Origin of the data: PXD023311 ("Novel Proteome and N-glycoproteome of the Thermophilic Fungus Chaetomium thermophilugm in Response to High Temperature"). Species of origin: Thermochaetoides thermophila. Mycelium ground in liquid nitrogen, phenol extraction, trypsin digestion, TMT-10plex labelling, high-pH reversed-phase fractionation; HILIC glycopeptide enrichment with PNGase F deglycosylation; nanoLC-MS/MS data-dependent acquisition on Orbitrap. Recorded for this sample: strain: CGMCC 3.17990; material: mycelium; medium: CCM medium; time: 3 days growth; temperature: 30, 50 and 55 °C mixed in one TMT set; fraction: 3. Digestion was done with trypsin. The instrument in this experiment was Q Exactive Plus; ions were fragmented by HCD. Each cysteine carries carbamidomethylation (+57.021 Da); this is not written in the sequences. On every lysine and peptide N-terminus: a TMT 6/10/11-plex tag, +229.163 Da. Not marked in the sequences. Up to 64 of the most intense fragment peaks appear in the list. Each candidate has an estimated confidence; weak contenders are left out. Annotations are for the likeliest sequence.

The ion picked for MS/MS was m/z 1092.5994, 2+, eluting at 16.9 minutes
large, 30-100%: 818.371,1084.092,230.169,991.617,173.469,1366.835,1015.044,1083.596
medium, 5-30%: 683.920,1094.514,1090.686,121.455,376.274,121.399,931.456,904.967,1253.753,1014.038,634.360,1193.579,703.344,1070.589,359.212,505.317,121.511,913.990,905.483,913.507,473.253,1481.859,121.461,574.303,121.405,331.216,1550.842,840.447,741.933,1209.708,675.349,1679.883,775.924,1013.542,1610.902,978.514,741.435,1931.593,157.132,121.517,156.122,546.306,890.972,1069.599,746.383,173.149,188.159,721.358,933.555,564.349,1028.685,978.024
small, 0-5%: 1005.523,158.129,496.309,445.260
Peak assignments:
* 230.169 = tag ion
* 331.216 = a1
* 359.212 = b1
* 376.274 = y1
* 445.260 = a2
* 473.253 = b2
* 505.317 = y2
* 546.306 = a3
* 574.303 = b3
* 634.360 = y3
* 675.349 = a4
* 683.920 = y7++
* 703.344 = b4
* 741.435 = y8++
* 741.933 = y8++ 13C
* 775.924 = b9++
* 818.371 = b5
* 840.447 = b10++
* 904.967 = b11++
* 913.507 = y11++
* 931.456 = b6
* 991.617 = y4
* 1083.596 = precursor-H2O++
* 1084.092 = precursor-NH3++
* 1090.686 = y5
* 1094.514 = b7
* 1193.579 = b8
* 1253.753 = y6
* 1366.835 = y7
* 1481.859 = y8
* 1550.842 = b9
* 1610.902 = y9
* 1679.883 = b10
Peptide: ENTEDLYVKEEK (confidence 0.99)
Precursor mass error: -4.0 ppm; Intensity explained: 69%; Cleavages seen: 11 of 11; Source protein: homoisocitrate dehydrogenase (CTHT_0055150, G0SBX6); Location: 126-137; Species: Chaetomium thermophilum; Neutral mass: 2183.184 Da; Stretches of unproven order: none